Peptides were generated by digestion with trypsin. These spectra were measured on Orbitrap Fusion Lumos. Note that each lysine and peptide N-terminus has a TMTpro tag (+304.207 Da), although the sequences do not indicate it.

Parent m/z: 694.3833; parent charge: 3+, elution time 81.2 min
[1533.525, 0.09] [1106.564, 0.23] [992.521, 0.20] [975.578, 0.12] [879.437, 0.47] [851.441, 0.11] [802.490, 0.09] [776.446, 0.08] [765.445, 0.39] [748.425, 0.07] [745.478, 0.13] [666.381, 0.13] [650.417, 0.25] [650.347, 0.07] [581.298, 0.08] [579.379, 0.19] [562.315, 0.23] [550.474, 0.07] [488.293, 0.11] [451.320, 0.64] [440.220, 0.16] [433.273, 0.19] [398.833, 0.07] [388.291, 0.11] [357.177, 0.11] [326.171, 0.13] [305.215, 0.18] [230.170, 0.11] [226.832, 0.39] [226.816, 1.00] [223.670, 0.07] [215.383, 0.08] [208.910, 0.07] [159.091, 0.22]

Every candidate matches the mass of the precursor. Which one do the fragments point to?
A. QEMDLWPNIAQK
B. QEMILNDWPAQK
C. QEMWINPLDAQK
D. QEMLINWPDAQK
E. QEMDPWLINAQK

The answer is QEMWINPLDAQK, option C. Matches among the b and y ions: 5 for A, 5 for B, 11 for C, 6 for D and 5 for E.

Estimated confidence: firm
Fragment assignments: 451.320 = y1, 579.379 = y2, 650.417 = y3, 765.445 = y4, 975.578 = y6, 488.293 = y6++, 433.273 = b1, 562.315 = b2, 879.437 = b4, 992.521 = b5, 1106.564 = b6, 851.441 = a4, 326.171 = int PLD, 159.091 = imm(W), 305.215 = whole tag